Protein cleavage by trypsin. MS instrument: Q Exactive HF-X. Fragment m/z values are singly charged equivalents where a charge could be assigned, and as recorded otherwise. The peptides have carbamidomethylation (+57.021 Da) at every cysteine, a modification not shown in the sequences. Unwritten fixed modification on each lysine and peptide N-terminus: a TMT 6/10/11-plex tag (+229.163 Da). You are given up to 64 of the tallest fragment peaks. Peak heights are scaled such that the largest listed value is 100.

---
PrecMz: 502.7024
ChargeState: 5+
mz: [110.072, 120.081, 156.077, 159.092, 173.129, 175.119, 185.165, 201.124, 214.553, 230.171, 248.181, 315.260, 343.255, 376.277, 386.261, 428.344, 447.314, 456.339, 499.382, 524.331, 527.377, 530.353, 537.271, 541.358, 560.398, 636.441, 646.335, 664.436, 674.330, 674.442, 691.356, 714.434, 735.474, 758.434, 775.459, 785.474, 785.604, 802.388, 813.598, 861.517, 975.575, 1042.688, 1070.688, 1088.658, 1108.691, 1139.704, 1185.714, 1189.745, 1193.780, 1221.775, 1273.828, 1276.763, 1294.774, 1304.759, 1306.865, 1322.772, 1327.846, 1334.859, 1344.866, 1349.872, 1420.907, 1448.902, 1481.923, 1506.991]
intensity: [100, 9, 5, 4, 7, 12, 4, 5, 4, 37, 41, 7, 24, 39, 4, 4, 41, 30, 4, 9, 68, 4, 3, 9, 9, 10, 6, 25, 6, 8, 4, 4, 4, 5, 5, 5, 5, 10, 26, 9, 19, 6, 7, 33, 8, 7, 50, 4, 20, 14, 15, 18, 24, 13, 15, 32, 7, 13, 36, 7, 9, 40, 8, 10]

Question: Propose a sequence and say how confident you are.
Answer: IIKPCN(deam)HVLSLSFPIRR (very high, 98%)

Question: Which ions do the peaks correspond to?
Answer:
175.119	y1
541.358	y4
775.459	y6
975.575	y8
1088.658	y9
343.255	b1
456.339	b2
813.598	b3
1070.688	b5
1185.714	b6
1322.772	b7
524.331	y4-NH3
758.434	y6-NH3
447.314	b4-NH3^2+
1304.759	b7-H2O
315.260	a1
428.344	a2
785.604	a3
1042.688	a5
1294.774	a7
173.129	internal LS-CO
201.124	internal LS
110.072	imm. H
120.081	imm. F
230.171	cleaved tag

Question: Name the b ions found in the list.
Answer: b1, b2, b3, b5, b6 and b7.

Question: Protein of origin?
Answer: Glutamate dehydrogenase 2, mitochondrial (GLUD2, P49448), residues 108 to 124 (other genes whose proteins hold it: 1).